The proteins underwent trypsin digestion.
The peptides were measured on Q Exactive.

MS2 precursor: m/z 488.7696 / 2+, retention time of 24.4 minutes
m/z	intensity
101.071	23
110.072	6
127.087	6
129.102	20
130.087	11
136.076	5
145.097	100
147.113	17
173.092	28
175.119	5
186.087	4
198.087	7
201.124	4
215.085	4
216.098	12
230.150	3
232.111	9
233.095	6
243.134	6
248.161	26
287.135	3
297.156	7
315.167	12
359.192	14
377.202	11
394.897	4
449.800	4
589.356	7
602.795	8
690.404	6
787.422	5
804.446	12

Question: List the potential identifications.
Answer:
* TANTVIQ[Deamidated]TK	0.99

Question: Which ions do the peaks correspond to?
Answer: 145.097 a2; 173.092 b2; 248.161 y2; 129.102 y1-H2O; 147.113 y1; 359.192 y3-H2O; 804.446 y7; 315.167 internal NTV; 216.098 internal NT; 130.087 y1-NH3; 377.202 y3; 589.356 y5; 297.156 internal NTV-H2O; 198.087 internal NT-H2O; 243.134 internal IQ[Deamidated]; 690.404 y6; 787.422 y7-NH3; 201.124 internal TV; 186.087 internal AN; 230.150 y2-H2O; 287.135 b3

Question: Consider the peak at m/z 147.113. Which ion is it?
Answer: m/z 147.113 is identified as y1, representing the last residue (K), charge 1+.

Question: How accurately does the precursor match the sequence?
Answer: Calculated m/z: 488.7691; error: +1.0 ppm.

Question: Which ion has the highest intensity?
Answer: The signal at m/z 145.097 is annotated a2: the first 2 residues (TA), charge 1+, minus CO.

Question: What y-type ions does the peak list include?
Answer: y1, y2, y3, y5, y6 and y7.